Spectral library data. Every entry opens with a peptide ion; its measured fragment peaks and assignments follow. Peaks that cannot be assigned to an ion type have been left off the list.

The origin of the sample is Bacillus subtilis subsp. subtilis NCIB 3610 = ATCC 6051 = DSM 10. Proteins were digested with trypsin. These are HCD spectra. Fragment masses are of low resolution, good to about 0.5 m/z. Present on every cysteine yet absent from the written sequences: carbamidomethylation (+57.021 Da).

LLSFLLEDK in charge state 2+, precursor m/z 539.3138
[227.16, 0.36] b(2)
[262.18, 0.13] y(2)
[296.18, 0.04] b(3)-H2O
[314.16, 0.06] b(3)
[373.18, 0.10] y(3)-H2O
[391.17, 0.13] y(3)
[433.21, 0.02] a(4)
[443.16, 0.04] b(4)-H2O
[461.20, 0.08] b(4)
[504.22, 0.20] y(4)
[505.18, 0.03] y(4) M+1
[617.27, 0.16] y(5)
[618.32, 0.04] y(5) M+1
[764.26, 0.15] y(6)
[765.30, 0.05] y(6) M+1
[833.39, 0.03] y(7)-H2O
[851.34, 1.00] y(7)
[852.38, 0.39] y(7) M+1
[946.44, 0.03] y(8)-H2O
[964.45, 0.15] y(8)
[965.53, 0.07] y(8) M+1
Match probability: 0.99

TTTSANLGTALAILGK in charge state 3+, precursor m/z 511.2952
[203.18, 0.68] b(2)
[204.17, 0.72] y(2)
[286.11, 0.30] b(3)-H2O
[317.25, 0.89] y(3)
[373.14, 0.14] b(4)-H2O
[430.30, 0.56] y(4)
[444.06, 0.15] b(5)-H2O
[450.87, 0.15] b(10)-H2O++
[459.56, 0.60] b(10)++
[462.12, 0.14] b(5)
[478.85, 0.23] y(10)++
[483.18, 0.19] y(5)-H2O
[501.28, 0.92] y(5)
[502.34, 0.31] y(5) M+1
[558.11, 0.25] b(6)-H2O
[576.20, 0.41] b(6)
[614.30, 1.00] y(6)
[615.30, 0.25] y(6) M+1
[685.35, 0.63] y(7)
[686.49, 0.19] y(7) M+1
[786.42, 0.35] y(8)
[843.43, 0.54] y(9)
[844.48, 0.24] y(9) M+1
Match probability: 0.99

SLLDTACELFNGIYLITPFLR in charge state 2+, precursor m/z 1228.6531
[201.10, 0.12] b(2)
[532.25, 0.45] y(4)
[583.11, 0.12] b(6)-H2O
[601.21, 0.10] b(6)
[633.26, 1.00] y(5)
[634.21, 0.41] y(5) M+1
[746.31, 0.22] y(6)
[747.14, 0.13] y(6) M+1
[890.29, 0.11] b(8)
[1003.48, 0.08] b(9)
[1022.41, 0.22] y(8)
[1135.59, 0.08] y(9)
[1192.60, 0.20] y(10)
Match probability: 0.99

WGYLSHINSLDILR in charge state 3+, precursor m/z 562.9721
[244.09, 0.15] b(2)
[288.22, 0.08] y(2)
[401.19, 0.30] y(3)
[402.23, 0.07] y(3) M+1
[516.22, 0.29] y(4)
[530.17, 0.06] b(9)++
[541.07, 0.38] y(9)++
[584.70, 0.34] y(10)++
[629.32, 0.12] y(5)
[630.31, 0.06] y(5) M+1
[631.96, 0.07] y(11)-H2O++
[641.25, 0.33] y(11)++
[716.29, 0.25] y(6) or a(6)
[722.74, 0.35] y(12)++
[751.32, 1.00] y(13)++
[830.36, 0.57] y(7)
[831.45, 0.38] y(7) M+1
[943.46, 0.23] y(8)
[1080.46, 0.08] y(9)
[1167.62, 0.08] y(10)
Match probability: 0.99

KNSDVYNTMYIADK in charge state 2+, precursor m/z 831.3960
[226.15, 0.43] b(2)-NH3
[243.20, 0.19] b(2)
[262.15, 0.58] y(2)
[302.15, 0.14] a(3)
[312.16, 0.21] b(3)-H2O
[330.14, 0.18] b(3)
[333.13, 1.00] y(3)
[427.08, 0.33] b(4)-H2O
[428.23, 0.39] y(4)-H2O or b(4)-NH3
[445.14, 0.27] b(4)
[446.20, 0.54] y(4)
[447.10, 0.13] y(4) M+1
[516.18, 0.14] a(5)
[526.14, 0.15] b(5)-H2O
[527.23, 0.19] b(5)-NH3
[609.24, 0.49] y(5)
[740.24, 0.26] y(6)
[841.21, 0.15] y(7)
[955.34, 0.20] y(8)
[1053.40, 0.27] b(9)
[1118.38, 0.47] y(9)
[1119.36, 0.23] y(9) M+1
Match probability: 0.99